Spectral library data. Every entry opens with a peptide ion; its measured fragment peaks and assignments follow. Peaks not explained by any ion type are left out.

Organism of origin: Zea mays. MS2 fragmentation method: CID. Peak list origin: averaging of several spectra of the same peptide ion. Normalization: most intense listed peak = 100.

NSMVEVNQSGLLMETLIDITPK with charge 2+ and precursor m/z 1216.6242
(244.160 54%) = y2,(345.206 66%) = y3,(432.184 61%) = b4
(561.224 67%) = b5,(573.315 94%) = y5,(642.283 22%) = b6-H2O
(660.291 100%) = b6,(774.333 29%) = b7,(799.473 20%) = y7
(885.365 30%) = b8-NH3,(900.525 45%) = y8,(902.390 27%) = b8
(989.421 32%) = b9,(1029.569 41%) = y9,(1050.558 47%) = y19(2+)
(1159.526 28%) = b11,(1160.609 45%) = y10,(1207.600 22%) = p-H2O(2+)
(1208.097 43%) = p-NH3(2+),(1272.608 13%) = b12,(1273.690 27%) = y11
Chance of being right: 0.99